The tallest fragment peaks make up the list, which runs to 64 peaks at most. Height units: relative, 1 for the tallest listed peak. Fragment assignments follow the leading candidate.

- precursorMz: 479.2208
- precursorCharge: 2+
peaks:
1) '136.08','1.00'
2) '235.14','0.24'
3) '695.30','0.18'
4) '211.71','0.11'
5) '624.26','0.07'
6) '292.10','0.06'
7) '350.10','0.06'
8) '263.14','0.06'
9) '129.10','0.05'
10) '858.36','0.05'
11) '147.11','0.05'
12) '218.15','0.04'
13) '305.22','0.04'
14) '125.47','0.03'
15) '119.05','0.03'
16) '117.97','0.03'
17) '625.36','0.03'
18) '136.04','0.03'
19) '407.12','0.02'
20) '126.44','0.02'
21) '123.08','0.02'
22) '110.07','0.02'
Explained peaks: 147.11 is y1, 218.15 is y2, 624.26 is y5, 695.30 is y6, 858.36 is y7, 263.14 is b2, 129.10 is y1-H2O, 235.14 is a2, 292.10 is internal M[+31.9898]Q, 407.12 is internal DM[+31.9898]Q, 136.08 is immonium Y
Match: VYADM[+31.9898]QAK
Match confidence: strong
Source protein: Chaperone protein DnaK (dnaK, Q0K757); Observed mass: 956.427 Da; Order taken from the database: D4-Q6

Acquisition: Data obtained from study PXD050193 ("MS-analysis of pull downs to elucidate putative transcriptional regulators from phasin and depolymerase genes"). This sample is of Cupriavidus necator H16 origin. Sample details: strain: Re2058/pCB113 (derived from H16); material: promoter pull-down eluate from crude protein extract; medium: mineral salts medium with canola oil and urea; treatment: promoter DNA pull-down. Proteins were subjected to digestion with trypsin. The data come from Q Exactive HF. The peak lists were processed by MaxQuant, which moves fragments of known charge to their 1+ m/z.